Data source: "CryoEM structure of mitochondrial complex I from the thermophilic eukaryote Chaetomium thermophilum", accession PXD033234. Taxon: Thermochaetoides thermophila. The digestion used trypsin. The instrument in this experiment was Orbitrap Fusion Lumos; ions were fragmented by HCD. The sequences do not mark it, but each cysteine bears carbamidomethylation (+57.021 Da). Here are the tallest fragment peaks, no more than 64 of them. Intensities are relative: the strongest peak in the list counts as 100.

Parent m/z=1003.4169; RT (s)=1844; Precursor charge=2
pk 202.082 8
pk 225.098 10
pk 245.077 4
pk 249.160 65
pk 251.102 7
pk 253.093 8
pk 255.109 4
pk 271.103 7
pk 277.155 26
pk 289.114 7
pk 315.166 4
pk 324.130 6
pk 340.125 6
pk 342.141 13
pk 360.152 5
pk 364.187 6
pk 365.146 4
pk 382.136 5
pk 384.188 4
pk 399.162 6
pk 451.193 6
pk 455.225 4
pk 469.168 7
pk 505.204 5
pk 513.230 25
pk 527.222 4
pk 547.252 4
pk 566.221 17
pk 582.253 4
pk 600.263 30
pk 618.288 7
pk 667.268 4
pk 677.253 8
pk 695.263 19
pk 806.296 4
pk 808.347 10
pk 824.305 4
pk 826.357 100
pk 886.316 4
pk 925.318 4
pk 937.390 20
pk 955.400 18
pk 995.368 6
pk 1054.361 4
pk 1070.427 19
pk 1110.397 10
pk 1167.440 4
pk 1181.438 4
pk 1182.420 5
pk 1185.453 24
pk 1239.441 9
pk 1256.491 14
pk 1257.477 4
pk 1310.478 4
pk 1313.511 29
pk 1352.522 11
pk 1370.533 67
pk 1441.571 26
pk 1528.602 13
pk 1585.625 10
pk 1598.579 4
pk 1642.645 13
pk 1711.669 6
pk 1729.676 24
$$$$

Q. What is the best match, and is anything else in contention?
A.
#1 LYSGGSAGGADDEPESHDEL - near certain

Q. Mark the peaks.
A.
mz,ion
202.082,int SGG
225.098,int SH
245.077,int DE
249.160,a2
251.102,int YS
253.093,int HD
277.155,b2
289.114,int SGGS
340.125,int SHD
364.187,b3
365.146,int YSGG
382.136,int HDE
451.193,int PESH
469.168,int ESHD
513.230,y4
547.252,b6-H2O
566.221,int PESHD
582.253,y5-H2O
600.263,y5
618.288,b7-H2O
695.263,int PESHDE
808.347,y7-H2O
826.357,y7
937.390,y8-H2O
955.400,y8
1070.427,y9
1167.440,y10-H2O
1185.453,y10
1256.491,y11
1313.511,y12
1352.522,y13-H2O
1370.533,y13
1441.571,y14
1528.602,y15
1585.625,y16
1642.645,y17
1711.669,y18-H2O
1729.676,y18

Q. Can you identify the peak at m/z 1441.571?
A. The signal at m/z 1441.571 corresponds to y14, namely the last 14 residues (AGGADDEPESHDEL), charge 1+.